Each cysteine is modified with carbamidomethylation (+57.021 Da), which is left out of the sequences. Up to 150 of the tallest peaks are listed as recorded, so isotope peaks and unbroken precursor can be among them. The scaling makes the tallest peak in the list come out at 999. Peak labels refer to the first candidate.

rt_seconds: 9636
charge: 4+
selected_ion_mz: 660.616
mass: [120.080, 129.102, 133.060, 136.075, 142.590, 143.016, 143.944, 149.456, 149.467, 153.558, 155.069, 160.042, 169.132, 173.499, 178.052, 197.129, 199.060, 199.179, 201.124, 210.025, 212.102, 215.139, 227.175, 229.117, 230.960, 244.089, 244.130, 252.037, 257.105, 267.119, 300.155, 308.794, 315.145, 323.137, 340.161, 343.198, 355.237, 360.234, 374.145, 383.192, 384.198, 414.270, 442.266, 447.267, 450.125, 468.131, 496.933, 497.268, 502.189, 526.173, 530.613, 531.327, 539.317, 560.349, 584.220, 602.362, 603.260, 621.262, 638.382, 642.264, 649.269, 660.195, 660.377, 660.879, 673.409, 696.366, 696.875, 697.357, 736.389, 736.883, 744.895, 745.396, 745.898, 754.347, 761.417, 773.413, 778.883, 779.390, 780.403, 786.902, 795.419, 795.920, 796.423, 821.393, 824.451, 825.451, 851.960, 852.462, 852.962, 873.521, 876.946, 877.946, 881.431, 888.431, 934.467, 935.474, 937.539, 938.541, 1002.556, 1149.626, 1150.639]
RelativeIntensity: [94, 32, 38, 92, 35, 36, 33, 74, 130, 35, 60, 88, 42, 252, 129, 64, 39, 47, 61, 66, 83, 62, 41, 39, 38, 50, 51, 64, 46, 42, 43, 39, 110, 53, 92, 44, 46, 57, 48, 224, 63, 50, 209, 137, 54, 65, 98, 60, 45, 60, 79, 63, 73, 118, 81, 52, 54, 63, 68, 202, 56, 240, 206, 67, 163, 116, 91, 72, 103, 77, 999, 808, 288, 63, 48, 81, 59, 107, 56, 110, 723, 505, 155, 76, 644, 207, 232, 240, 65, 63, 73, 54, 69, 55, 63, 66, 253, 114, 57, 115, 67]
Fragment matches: y3 +GRK (360.234), y4 +S (447.267), y5 +L (560.349), y8 +AEL (873.521), y9 +E (1002.556), y10 +F (1149.626), y12++ +NQ (696.366), y13++ +P (744.895), y13+++ (496.933), y14++ +T (795.419), y14+++ (530.613), y15++ +I (851.960), b2 +DK (244.130), b3 +V (343.198), b4 +V (442.266), b5 +P (539.317), b6 +V (638.382), b8 +AD (824.451), b9 +I (937.539), y1-H2O (129.102), y13-NH3++ (736.389), y14-NH3++ (786.902), a4 (414.270), internal VP-CO (169.132), internal VP (197.129), internal II-CO (199.179), internal LS (201.124), internal PN (212.102), internal IT (215.139), internal II (227.175), internal DI (229.117), internal ADI (300.155), internal PNQ (340.161), internal PVAD (383.192), imm F (120.080), internal PVAD iso1 (384.198), y13+++ iso1 (497.268), y13++ iso1 (745.396), y13++ iso2 (745.898), y14++ iso1 (795.920), y14++ iso2 (796.423), b8 iso1 (825.451), y15++ iso1 (852.462), y15++ iso2 (852.962), b9 iso1 (938.541), y10 iso1 (1150.639)
Assignment: DKVVPVADIITPNQFEAELLSGRK (prob. 99%)
Modified residues: none | Calculated mass: 2638.4330 Da | Explained intensity: 65% | Cleavages seen: 16 of 23 | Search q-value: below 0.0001 | Protein match: Pyridoxal kinase (Pdxk, Q8K183) | Species: Mus musculus | Observed mass: 2638.435 Da | Order taken from the database: D1-K2, A7-D8, N13-Q14, A17-L19, G22-K24

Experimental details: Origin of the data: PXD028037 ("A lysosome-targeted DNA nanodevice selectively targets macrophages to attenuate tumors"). Organism: Mus musculus. The proteins underwent trypsin digestion. The instrument in this experiment was Orbitrap Fusion Lumos; ions were fragmented by HCD.